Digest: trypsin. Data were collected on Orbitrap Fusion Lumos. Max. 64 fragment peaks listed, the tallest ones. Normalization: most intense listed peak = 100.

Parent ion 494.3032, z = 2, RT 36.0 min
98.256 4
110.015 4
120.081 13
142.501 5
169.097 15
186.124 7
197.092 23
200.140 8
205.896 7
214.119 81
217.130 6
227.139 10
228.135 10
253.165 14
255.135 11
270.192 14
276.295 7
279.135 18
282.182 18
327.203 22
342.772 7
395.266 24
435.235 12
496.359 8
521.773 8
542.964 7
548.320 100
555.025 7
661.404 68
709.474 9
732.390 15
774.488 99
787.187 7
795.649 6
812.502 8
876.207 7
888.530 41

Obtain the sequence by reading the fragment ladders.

Charge 2+ and m/z 494.3032 put the neutral mass of the precursor at 986.592 Da.

Take water plus a proton (19.018) as the start and read the y series from the C-terminus:
y2 279.135: +260.117 = perhaps L/I + M(+15.99), or P + Y (order unknown)
y3 435.235: +156.100 = R
y4 548.320: +113.085 = L/I
y5 661.404: +113.084 = L/I
y6 774.488: +113.084 = L/I
y7 888.530: +114.042 = N
Last y ion to whole peptide (MH+): 99.07 = V

Reading the b ions from the N-terminus, with a proton (1.007) as the start:
b2 214.119: +213.112 = perhaps G + R, or N + V (order unknown)
b3 327.203: +113.084 = L/I
b? 709.474: +382.271 = a gap, not read here
From the end of the b ladder to the whole peptide (MH+, less water): 260.11 = perhaps L/I + M(+15.99), or P + Y (order unknown)

These singly charged ions give only part of the sequence: VNLLLR<260.117>. Leu and Ile weigh the same, so both are written L.

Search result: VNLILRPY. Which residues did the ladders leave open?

The gap of 260.117 is PY, calculated 260.116.
Calculated mass 986.591 Da; observed 986.592 Da.

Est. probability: 99%
Matched peaks: 279.135 y2 | 435.235 y3 | 548.320 y4 | 661.404 y5 | 774.488 y6 | 888.530 y7 | 214.119 b2 | 327.203 b3 | 709.474 b6 | 197.092 b2-NH3 | 186.124 a2 | 200.140 internal-NL-CO | 228.135 internal-NL | 270.192 internal-LR | 496.359 internal-LILR